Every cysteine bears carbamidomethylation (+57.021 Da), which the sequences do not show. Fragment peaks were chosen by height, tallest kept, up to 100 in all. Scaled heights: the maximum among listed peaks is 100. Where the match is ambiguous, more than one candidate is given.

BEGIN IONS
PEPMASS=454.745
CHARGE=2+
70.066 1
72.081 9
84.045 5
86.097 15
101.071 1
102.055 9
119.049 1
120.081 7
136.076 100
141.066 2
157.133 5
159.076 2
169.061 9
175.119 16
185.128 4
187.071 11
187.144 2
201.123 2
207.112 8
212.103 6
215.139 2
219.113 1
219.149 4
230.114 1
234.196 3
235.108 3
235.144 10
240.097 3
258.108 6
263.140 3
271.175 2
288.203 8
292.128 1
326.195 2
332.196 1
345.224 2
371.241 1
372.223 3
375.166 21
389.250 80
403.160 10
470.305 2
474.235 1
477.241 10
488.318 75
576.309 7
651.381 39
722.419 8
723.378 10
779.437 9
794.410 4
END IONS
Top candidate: EGAYVTLR, probability 0.99
Modified residues: none
Chemical formula: C40H65N11O13
Share of listed intensity explained: 83%
Backbone bonds with an ion: 7 of 7
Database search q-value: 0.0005
Source protein: Large ribosomal subunit protein uL2 (rplB, Q9HWD8)
Taxon: Pseudomonas aeruginosa
Observed mass: 907.475 Da
Stretches of unproven order: none
Peak annotations:
| m/z | ion |
|---|---|
| 72.081 | immonium V |
| 84.045 | immonium E-H2O |
| 86.097 | immonium L/I |
| 102.055 | a1 |
| 136.076 | immonium Y |
| 159.076 | a2 |
| 169.061 | b2-H2O |
| 175.119 | y1 |
| 187.071 | b2 |
| 187.144 | internal TL-CO |
| 201.123 | internal VT |
| 207.112 | internal AY-CO |
| 215.139 | internal TL |
| 230.114 | a3 |
| 235.108 | internal AY |
| 235.144 | internal YV-CO |
| 240.097 | b3-H2O |
| 258.108 | b3 |
| 263.140 | internal YV |
| 271.175 | y2-NH3 |
| 288.203 | y2 |
| 292.128 | internal GAY |
| 326.195 | y5 2+ |
| 371.241 | y3-H2O |
| 372.223 | y3-NH3 |
| 389.250 | y3 |
| 403.160 | b4-H2O |
| 470.305 | y4-H2O |
| 488.318 | y4 |
| 651.381 | y5 |
| 722.419 | y6 |
| 779.437 | y7 |

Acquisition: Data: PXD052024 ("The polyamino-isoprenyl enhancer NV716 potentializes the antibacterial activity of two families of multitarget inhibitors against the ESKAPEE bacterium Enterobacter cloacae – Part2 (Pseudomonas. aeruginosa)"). Derived from Pseudomonas aeruginosa BWHPSA046. Conditions of this sample: strain: PAO1; material: total cell lysate; extract: streptavidin enrichment of desthiobiotin-clicked proteins. Cleavage enzyme: trypsin. Acquisition instrument: Q Exactive Plus. The peak lists were processed by MaxQuant, which moves fragments of known charge to their 1+ m/z.